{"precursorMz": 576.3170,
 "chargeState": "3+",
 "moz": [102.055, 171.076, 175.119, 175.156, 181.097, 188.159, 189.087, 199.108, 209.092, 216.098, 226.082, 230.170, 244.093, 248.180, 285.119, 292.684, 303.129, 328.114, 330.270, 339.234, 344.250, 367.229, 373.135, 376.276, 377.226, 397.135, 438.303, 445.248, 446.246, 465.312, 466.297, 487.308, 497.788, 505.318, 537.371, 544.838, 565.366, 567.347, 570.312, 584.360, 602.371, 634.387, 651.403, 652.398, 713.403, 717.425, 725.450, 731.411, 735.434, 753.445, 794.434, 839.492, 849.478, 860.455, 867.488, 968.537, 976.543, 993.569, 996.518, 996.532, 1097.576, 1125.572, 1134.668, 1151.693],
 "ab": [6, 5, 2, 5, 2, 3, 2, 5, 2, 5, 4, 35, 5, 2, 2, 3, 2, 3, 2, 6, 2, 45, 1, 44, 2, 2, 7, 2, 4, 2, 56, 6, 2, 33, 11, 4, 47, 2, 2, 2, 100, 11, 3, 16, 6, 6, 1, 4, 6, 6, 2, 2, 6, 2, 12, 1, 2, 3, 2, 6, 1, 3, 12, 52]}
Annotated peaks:
ion	m/z
immonium E	102.055
int ST-H2O	171.076
int ST	189.087
int TN	216.098
int NE-H2O	226.082
cleaved tag	230.170
int NE	244.093
int STN-H2O	285.119
y3-H2O++	292.684
int STN	303.129
a1	339.234
b1	367.229
int NEE	373.135
y1	376.276
b5++	377.226
a2	438.303
b2	466.297
y2-H2O	487.308
y2	505.318
a3	537.371
b3	565.366
precursor-H2O+++	570.312
y3-H2O	584.360
y3	602.371
b4-H2O	634.387
b4	652.398
y4-H2O	713.403
a5	725.450
y4	731.411
b5-H2O	735.434
b5	753.445
a6	839.492
b6-H2O	849.478
y5	860.455
b6	867.488
a7	968.537
b7	996.532
a8	1097.576
b8	1125.572
Matches:
  [+229.1629]-HVVSTNEEPEK[+229.1629] (prob. 99%)
PTMs: a TMT 6/10/11-plex tag on the N-terminus and a TMT 6/10/11-plex tag on K11; Molecular formula: C69[13C]8H125N17[15N]2O25; Precursor mass error: -0.7 ppm; Intensity explained: 80%; Backbone bonds with an ion: 10 of 10; Protein's organism: Mus musculus

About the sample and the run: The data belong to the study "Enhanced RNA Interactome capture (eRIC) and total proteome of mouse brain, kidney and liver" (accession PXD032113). Sample species: Mus musculus. Experimental condition: strain: C57BL/6J; genotype: wild type. The peptides result from digestion with trypsin. The measurements were made on Orbitrap Fusion Lumos.